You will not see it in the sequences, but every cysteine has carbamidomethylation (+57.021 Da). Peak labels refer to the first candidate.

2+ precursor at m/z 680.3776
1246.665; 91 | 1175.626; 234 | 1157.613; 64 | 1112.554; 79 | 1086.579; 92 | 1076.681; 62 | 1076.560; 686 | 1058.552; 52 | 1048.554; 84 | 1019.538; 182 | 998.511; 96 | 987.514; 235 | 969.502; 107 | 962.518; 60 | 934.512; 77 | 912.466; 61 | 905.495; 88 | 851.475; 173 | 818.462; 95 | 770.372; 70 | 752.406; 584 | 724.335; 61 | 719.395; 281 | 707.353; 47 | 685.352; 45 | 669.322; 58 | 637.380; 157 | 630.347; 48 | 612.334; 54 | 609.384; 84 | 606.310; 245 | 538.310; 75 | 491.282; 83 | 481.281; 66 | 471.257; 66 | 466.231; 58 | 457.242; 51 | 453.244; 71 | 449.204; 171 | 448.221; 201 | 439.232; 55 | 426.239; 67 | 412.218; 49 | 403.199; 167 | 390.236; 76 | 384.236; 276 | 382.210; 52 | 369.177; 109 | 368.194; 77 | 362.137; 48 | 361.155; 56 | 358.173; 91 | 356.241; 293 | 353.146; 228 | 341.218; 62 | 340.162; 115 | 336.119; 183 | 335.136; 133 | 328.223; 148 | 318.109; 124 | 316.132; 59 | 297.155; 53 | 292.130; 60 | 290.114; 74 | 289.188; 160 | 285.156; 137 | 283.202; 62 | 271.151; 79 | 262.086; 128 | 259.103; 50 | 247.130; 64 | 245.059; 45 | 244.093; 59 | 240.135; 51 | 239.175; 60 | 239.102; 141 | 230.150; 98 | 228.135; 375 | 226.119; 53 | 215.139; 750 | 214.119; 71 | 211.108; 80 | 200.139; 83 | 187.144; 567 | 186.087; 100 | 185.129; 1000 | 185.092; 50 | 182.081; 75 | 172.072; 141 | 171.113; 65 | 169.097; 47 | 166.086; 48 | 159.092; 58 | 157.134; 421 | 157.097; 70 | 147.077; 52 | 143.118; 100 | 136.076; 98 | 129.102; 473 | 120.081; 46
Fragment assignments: a2 at 157.134; int. GGG at 172.072; b2 at 185.129; int. VGG at 214.119; int. AVG at 228.135; int. GGGS at 259.103; int. AVGG at 285.156; y3 at 289.188; b4 at 341.218; y4 at 390.236; y5 at 491.282; y6 at 606.310; y7 at 719.395; y8 at 818.462; y9 at 905.495; y10 at 962.518; y11 at 1019.538; y12-H2O at 1058.552; y12 at 1076.560; y13-H2O at 1157.613; y13 at 1175.626; y14 at 1246.665
Possible peptides:
1) IAVGGGSVIDTTKAA (secure, 99%)
Calculated mass: 1358.7405 Da; Error: +0.1 ppm; Intensity explained: 34%; Bond coverage: 12 of 14; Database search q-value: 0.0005; Peptide ends: one end was not made by the enzyme

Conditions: Source organism: Caenorhabditis elegans. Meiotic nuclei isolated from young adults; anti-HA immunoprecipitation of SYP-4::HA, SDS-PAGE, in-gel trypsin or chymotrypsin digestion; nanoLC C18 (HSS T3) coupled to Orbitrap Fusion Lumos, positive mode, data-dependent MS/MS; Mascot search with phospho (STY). The sample: strain: syp-4::ha(ie29); gfp::cosa-1(meIs8); genotype: HA-tagged SYP-4, GFP-tagged COSA-1; material: meiotic nuclei from germline; time: young adult (48 hours after L1); medium: peptone-enriched nematode growth medium with E. coli OP50; treatment: bait: anti-HA antibody (SYP-4::HA); extract: anti-HA immunoprecipitation, in-gel digestion. The digesting enzyme was chymotrypsin.